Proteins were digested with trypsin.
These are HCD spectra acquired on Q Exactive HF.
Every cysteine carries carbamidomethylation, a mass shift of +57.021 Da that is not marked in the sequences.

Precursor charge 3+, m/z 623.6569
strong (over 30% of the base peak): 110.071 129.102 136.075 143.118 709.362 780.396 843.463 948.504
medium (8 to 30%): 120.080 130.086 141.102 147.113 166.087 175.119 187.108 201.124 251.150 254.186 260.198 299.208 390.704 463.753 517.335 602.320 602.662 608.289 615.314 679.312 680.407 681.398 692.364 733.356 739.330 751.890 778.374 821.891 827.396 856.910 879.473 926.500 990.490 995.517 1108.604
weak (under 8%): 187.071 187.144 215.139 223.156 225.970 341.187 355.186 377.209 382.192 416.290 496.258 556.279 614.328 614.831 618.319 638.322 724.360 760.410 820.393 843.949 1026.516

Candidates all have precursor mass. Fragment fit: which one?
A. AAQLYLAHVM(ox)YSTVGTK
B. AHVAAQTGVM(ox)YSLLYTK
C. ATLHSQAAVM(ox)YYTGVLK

C, peptide ATLHSQAAVM(ox)YYTGVLK.

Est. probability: 99%
Ions assigned: 843.463 [y7]; 129.102 [y1-18]; 780.396 [b8]; 709.362 [b7]; 136.075 [Imm-Y]; 110.071 [Imm-H]; 990.490 [y8]; 879.473 [b9]; 147.113 [y1]; 680.407 [y6]; 517.335 [y5]; 926.500 [y8-64]; 390.704 [b8^2]; 260.198 [y2]; 130.086 [y1-17]; 638.322 [b6]; 416.290 [y4]; 1026.516 [b10]; 355.186 [b7^2]; 382.192 [b8-17^2]